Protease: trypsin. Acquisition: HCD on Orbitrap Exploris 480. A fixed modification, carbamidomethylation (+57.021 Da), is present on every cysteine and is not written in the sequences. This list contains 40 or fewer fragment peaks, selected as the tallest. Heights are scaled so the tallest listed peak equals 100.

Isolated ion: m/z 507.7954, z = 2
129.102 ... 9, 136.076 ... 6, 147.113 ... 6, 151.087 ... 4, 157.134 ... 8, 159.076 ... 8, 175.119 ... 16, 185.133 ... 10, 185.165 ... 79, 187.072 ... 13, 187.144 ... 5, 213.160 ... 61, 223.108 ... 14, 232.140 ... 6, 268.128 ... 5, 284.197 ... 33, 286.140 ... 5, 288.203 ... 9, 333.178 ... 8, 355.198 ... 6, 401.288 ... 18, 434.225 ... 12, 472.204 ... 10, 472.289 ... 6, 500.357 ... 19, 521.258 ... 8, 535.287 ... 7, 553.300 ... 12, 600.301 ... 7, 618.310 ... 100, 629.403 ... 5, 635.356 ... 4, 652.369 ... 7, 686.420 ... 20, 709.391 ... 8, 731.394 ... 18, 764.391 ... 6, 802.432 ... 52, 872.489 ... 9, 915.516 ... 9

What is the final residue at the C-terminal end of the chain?
The residue is lysine (K).

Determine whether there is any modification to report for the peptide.
None to report.

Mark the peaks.
147.113 is y1 +K, 333.178 is y3 +GE, 434.225 is y4 +T, 521.258 is y5 +S, 618.310 is y6 +P, 731.394 is y7 +L, 802.432 is y8 +A, 915.516 is y9 +L, 213.160 is b2 +VL, 284.197 is b3 +A, 129.102 is y1-H2O, 600.301 is y6-H2O, 185.165 is a2, 159.076 is TG internal, 187.072 is GE internal, 268.128 is PST-H2O internal, 286.140 is PST internal, 472.204 is PSTGE internal

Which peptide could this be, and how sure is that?
- VLALPSTGEK - 99%
Probable co-eluting peptide: KPEPTVGEGEVLIR (3+), giving 175.119 is y1, 288.203 is y2, 355.198 is b3, 401.288 is y3, 500.357 is y4, 553.300 is b5, 629.403 is y5, 652.369 is b6, 686.420 is y6, 709.391 is b7, 872.489 is y8